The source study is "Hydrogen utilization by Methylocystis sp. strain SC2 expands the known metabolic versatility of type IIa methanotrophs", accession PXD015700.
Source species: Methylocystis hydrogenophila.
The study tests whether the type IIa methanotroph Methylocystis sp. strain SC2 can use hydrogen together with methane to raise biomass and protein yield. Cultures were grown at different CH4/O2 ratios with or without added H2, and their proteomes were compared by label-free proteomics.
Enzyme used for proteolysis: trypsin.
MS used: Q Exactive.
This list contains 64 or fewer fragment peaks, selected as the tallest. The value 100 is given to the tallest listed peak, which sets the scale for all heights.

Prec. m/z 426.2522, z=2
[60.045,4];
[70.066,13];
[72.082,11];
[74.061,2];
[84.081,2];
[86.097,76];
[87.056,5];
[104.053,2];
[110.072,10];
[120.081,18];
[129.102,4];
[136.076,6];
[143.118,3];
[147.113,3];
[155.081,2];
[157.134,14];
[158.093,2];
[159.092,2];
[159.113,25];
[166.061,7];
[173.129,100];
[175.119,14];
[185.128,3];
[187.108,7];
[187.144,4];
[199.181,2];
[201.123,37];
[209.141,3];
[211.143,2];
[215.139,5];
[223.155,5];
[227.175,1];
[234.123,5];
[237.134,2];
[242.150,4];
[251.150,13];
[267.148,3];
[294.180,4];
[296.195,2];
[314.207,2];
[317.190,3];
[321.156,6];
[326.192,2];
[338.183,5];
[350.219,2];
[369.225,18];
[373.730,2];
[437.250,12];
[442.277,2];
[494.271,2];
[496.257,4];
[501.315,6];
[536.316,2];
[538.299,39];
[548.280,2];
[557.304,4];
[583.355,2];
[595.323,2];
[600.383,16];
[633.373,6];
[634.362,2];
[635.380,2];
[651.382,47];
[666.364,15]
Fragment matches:
- y1 +R, 175.119
- y2 +Y, 338.183
- y3 +V, 437.250
- y4 +T, 538.299
- y5 +L, 651.382
- y5²⁺, 326.192
- b2 +SL, 201.123
- b3 +L, 314.207
- y1-NH3, 158.093
- y2-NH3, 321.156
- y5-H2O, 633.373
- y5-NH3, 634.362
- y5-H2O²⁺, 317.190
- y6-H2O²⁺, 373.730
- b3-H2O, 296.195
- a1, 60.045
- a2, 173.129
- int LT-CO, 187.144
- int LL-CO, 199.181
- int LT, 215.139
- int LL, 227.175
- V immonium, 72.082
- T immonium, 74.061
- L/I immonium, 86.097
- Y immonium, 136.076
Suggested sequence: SLLTVYR - 98%
Modified residues: none
Chemical formula: C39H66N10O11
Error: -1.6 ppm
Bond coverage: 5 of 6
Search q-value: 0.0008
Measured neutral mass: 850.490 Da
Order taken from the database: S1-L2